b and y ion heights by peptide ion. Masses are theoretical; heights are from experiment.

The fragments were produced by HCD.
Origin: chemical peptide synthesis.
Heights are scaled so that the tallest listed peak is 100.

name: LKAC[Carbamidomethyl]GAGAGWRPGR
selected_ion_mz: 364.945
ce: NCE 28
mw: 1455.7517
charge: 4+
mz_values: [175.119, 242.186, 267.149, 329.193, 336.190, 364.701, 382.186, 400.220, 428.730, 448.563, 464.249, 473.254, 492.760, 530.276, 572.775, 601.313, 608.294, 658.334]
intensity_values: [7, 2, 1, 14, 4, 43, 2, 18, 100, 29, 16, 2, 27, 6, 21, 1, 23, 2]
ann: ["y1", "b2", "y7(3+)", "y3", "y5(2+)", "y6(2+)", "y11(3+)", "y7(2+)", "y8(2+)", "y13(3+)", "y9(2+)", "b4", "y10(2+)", "b5", "y11(2+)", "b6", "y12(2+)", "b7"]

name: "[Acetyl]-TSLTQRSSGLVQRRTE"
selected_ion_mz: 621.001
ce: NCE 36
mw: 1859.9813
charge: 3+
mz_values: [148.060, 231.098, 281.159, 405.209, 445.229, 451.264, 523.291, 566.807, 728.897, 729.389, 759.411, 859.469, 901.521, 960.474, 1045.575, 1073.559]
intensity_values: [57, 32, 23, 36, 36, 41, 52, 64, 82, 100, 27, 34, 34, 55, 23, 52]
ann: ["y1", "b2", "y4(2+)", "y3", "b4", "y7(2+)", "y9(2+)", "y10(2+)", "b13(2+)", "b6", "y13(2+)", "y15(2+)", "y7", "b9", "y9", "b10"]

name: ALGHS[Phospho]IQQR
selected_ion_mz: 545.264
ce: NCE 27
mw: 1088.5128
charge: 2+
mz_values: [175.119, 185.128, 303.178, 379.209, 424.692, 431.236, 453.203, 509.745, 544.320, 659.291, 711.319, 787.350, 905.399, 915.408]
intensity_values: [20, 8, 7, 13, 37, 15, 100, 31, 14, 4, 23, 7, 18, 7]
ann: ["y1", "b2", "y2", "b4", "y6(2+)", "y3", "y7(2+)", "y8(2+)", "y4", "b6", "y5", "b7", "y7", "b8"]

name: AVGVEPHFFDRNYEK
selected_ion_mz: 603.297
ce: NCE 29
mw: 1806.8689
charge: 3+
mz_values: [147.113, 171.113, 228.134, 276.155, 327.203, 439.219, 628.296, 676.823, 709.363, 741.344, 790.878, 819.389, 824.390, 868.923, 971.458, 1118.526, 1255.585, 1352.638]
intensity_values: [5, 16, 7, 2, 1, 1, 8, 45, 4, 11, 5, 100, 2, 4, 5, 6, 1, 3]
ann: ["y1", "b2", "b3", "y2", "b4", "y3", "y9(2+)", "y10(2+)", "y5", "y11(2+)", "y12(2+)", "y13(2+)", "y6", "y14(2+)", "y7", "y8", "y9", "y10"]

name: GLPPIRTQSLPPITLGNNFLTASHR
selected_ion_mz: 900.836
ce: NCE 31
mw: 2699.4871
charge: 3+
mz_values: [171.113, 175.119, 312.178, 399.210, 470.247, 475.775, 558.781, 571.295, 580.843, 629.369, 665.847, 684.379, 792.977, 819.442, 831.447, 945.490, 950.542, 1059.533, 1063.626, 1065.607, 1116.554, 1229.639, 1265.698, 1330.686, 1370.815, 1443.770, 1540.823, 1637.876]
intensity_values: [9, 40, 9, 9, 11, 6, 9, 31, 17, 9, 9, 34, 9, 80, 14, 20, 20, 29, 100, 11, 69, 34, 9, 34, 9, 11, 20, 11]
ann: ["b2", "y1", "y2", "y3", "y4", "b9(2+)", "y10(2+)", "y5", "b11(2+)", "b12(2+)", "y12(2+)", "y6", "b15(2+)", "y15(2+)", "y7", "y8", "b9", "y9", "b10", "b20(2+)", "y10", "y11", "y23(2+)", "y12", "b13", "y13", "y14", "y15"]

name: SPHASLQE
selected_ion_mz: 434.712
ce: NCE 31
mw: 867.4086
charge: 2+
mz_values: [148.060, 185.092, 240.614, 276.119, 297.156, 322.151, 393.188, 480.220, 593.304, 721.363]
intensity_values: [100, 6, 5, 5, 6, 26, 38, 66, 41, 10]
ann: ["y1", "b2", "b5(2+)", "y2", "b6(2+)", "b3", "b4", "b5", "b6", "b7"]

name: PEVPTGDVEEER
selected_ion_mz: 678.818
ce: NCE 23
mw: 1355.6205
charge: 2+
mz_values: [175.119, 227.103, 304.162, 326.171, 433.204, 516.236, 524.271, 562.247, 565.770, 661.315, 696.320, 776.342, 833.364, 934.411, 1031.464, 1053.474, 1130.532, 1259.575]
intensity_values: [1, 55, 3, 71, 1, 16, 1, 1, 22, 4, 2, 1, 4, 4, 100, 1, 11, 2]
ann: ["y1", "b2", "y2", "b3", "y3", "y9(2+)", "b5", "y4", "y10(2+)", "y5", "b7", "y6", "y7", "y8", "y9", "b10", "y10", "y11"]